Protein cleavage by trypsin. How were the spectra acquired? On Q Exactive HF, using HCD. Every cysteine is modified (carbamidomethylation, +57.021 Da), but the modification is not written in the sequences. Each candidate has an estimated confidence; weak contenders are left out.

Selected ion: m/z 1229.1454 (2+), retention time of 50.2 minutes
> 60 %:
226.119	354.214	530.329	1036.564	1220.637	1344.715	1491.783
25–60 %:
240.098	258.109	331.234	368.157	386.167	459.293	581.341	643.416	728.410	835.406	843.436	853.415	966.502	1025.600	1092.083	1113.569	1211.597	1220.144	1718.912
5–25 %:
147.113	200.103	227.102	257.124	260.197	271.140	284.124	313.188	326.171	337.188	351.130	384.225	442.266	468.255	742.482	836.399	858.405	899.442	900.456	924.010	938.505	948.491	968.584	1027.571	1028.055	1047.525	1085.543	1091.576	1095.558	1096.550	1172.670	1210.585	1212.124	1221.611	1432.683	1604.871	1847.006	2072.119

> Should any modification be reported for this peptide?
Yes: deamidation on N10.

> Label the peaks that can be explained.
147.113 -> y(1) +K, 260.197 -> y(2) +L, 331.234 -> y(3) +A, 459.293 -> y(4) +Q, 530.329 -> y(5) +A, 643.416 -> y(6) +I, 742.482 -> y(7) +V, 968.584 -> y(9) +PE, 1025.600 -> y(10) +G, 1172.670 -> y(11) +F, 1344.715 -> y(13) +N(deam)G, 1491.783 -> y(14) +F, 1604.871 -> y(15) +I, 1718.912 -> y(16) +N, 1847.006 -> y(17) +K, 924.010 -> y(17)^2+, 2072.119 -> y(19) +PQ, 1036.564 -> y(19)^2+, 258.109 -> b(2) +EQ, 386.167 -> b(3) +Q, 853.415 -> b(7), 966.502 -> b(8) +I, 1113.569 -> b(9) +F, 1432.683 -> b(12) +N(deam)GF, 858.405 -> b(15)^2+ +GPE, 442.266 -> y(4)-NH3, 1028.055 -> y(19)-NH3^2+, 1092.083 -> y(20)-NH3^2+, 240.098 -> b(2)-H2O, 368.157 -> b(3)-H2O, 835.406 -> b(7)-H2O, 948.491 -> b(8)-H2O, 1095.558 -> b(9)-H2O, 1096.550 -> b(9)-NH3, 1210.585 -> b(10)-H2O, 938.505 -> a(8), 1220.144 -> prec-H2O^2+, 1220.637 -> prec-NH3^2+, 200.103 -> internal-AQ, 226.119 -> internal-QP, 227.102 -> internal-PE, 257.124 -> internal-QQ, 271.140 -> internal-AQA, 284.124 -> internal-GPE, 313.188 -> internal-IAQ, 326.171 -> internal-PEV, 354.214 -> internal-PQK, 384.225 -> internal-IAQA, 468.255 -> internal-PQKN, 581.341 -> internal-PQKNI, 728.410 -> internal-PQKNIF

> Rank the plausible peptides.
EQQPQKNIFN(deam)GFGPEVIAQALK
Match confidence: 95%

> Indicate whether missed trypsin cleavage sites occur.
Number missed: 1, directly after K6.

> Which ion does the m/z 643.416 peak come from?
m/z 643.416 is identified as y(6), representing the last 6 residues (IAQALK), charge 1+.